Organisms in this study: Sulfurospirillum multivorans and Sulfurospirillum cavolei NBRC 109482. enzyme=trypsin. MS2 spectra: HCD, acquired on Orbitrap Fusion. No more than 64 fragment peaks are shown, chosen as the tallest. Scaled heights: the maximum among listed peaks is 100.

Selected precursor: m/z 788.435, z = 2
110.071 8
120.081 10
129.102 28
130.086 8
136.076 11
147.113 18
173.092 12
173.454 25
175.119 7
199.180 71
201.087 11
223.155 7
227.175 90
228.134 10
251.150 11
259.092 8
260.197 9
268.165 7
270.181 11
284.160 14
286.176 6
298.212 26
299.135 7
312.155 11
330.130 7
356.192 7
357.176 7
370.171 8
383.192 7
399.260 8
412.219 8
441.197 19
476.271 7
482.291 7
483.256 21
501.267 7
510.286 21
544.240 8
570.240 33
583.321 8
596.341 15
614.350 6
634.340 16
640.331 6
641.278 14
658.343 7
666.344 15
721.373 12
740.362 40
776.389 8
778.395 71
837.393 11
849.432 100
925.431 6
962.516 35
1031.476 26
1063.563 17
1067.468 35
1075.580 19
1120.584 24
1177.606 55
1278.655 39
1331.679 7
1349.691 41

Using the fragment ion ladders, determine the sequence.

The precursor at m/z 788.435, charge 2+, has a neutral mass of 1574.855 Da.

Reading from the C-terminal end, the y series starts at water plus a proton (19.018):
y1 147.113: +128.095 = K
y2 260.197: +113.084 = L/I
y4 476.271: +216.074 = tentatively D + T, or E + S, order unknown
y6 634.340: +158.069 = tentatively A + S, or G + T, order unknown
y7 721.373: +87.033 = S
y8 778.395: +57.022 = G
y9 849.432: +71.037 = A
y10 962.516: +113.084 = L/I
y11 1063.563: +101.047 = T
y12 1120.584: +57.021 = G
y13 1177.606: +57.022 = G
y14 1278.655: +101.049 = T
y15 1349.691: +71.036 = A
Difference between MH+ and the last y ion: 226.17 = tentatively L/I + L/I

b series, read from the N-terminus, beginning at a proton (1.007):
b2 227.175: +226.168 = tentatively L/I + L/I
b3 298.212: +71.037 = A
b4 399.260: +101.048 = T
b 614.350: +215.090 = tentatively N + T, or Q + S, order unknown

Putting the steps together: (226.168 Da)ATGGTLAGS(158.069 Da)(216.074 Da)LK. This is not a full sequence. L is written for L/I.

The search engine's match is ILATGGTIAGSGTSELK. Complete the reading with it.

IL accounts for the 226.168 gap (calc. 226.168).
GT accounts for the 158.069 gap (calc. 158.069).
SE accounts for the 216.074 gap (calc. 216.075).
The whole peptide comes to 1574.852 Da, against 1574.855 measured.

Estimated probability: 99%
Assigned peaks: 129.10 -> y1-H2O | 130.09 -> y1-NH3 | 147.11 -> y1 | 173.09 -> internal AT | 199.18 -> a2 | 227.18 -> b2 | 260.20 -> y2 | 268.17 -> internal LAT-H2O | 286.18 -> internal LAT | 298.21 -> b3 | 399.26 -> b4 | 476.27 -> y4 | 596.34 -> b7-H2O | 614.35 -> b7 | 634.34 -> y6 | 666.34 -> y15-H2O 2+ | 721.37 -> y7 | 778.40 -> y8 | 849.43 -> y9 | 962.52 -> y10 | 1063.56 -> y11 | 1120.58 -> y12 | 1177.61 -> y13 | 1278.66 -> y14 | 1331.68 -> y15-H2O | 1349.69 -> y15